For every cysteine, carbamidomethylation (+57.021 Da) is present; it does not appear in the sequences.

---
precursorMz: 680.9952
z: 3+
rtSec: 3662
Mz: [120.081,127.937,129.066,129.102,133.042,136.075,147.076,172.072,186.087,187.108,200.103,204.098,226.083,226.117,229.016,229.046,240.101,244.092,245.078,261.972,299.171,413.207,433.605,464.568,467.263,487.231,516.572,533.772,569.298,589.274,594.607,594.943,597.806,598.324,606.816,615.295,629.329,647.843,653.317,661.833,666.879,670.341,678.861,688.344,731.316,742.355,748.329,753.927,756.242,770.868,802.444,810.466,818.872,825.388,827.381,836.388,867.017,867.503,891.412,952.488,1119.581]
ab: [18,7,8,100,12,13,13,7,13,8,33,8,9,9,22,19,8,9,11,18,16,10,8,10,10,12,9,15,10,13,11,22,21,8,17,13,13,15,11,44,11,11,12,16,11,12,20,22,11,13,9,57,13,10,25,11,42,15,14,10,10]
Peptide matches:
* [Carbamyl]-M[Oxidation]REIVHIQAGQCGNQIGA | about even, 40%
* [Carbamyl]-M[Oxidation]REIVHLQAGQCGNQIGA | about even, 40%
These differ only by I and L, which have the same mass.
Annotated peaks under the best match:
129.066,y2-H2O
133.042,C(cam) immonium
147.076,y2
299.171,internal QIG
413.207,b6^2+
533.772,b8^2+
569.298,b9^2+
589.274,b4
597.806,b10^2+
653.317,b11-NH3^2+
661.833,b11^2+
670.341,b5-H2O
688.344,b5
818.872,b14-NH3^2+
825.388,b6
827.381,b14^2+
891.412,b15^2+
1119.581,b9-H2O

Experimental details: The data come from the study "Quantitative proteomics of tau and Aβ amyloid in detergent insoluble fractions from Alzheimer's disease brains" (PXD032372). Organism(s): Homo sapiens. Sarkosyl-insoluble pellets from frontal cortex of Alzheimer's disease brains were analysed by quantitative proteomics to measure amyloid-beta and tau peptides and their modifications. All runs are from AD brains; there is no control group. Sample details: material: frontal cortex; clinical group: Alzheimer's disease. Proteins were cut into peptides with Lys-N. Mass spectrometer: Orbitrap Eclipse. Fragmentation method: HCD.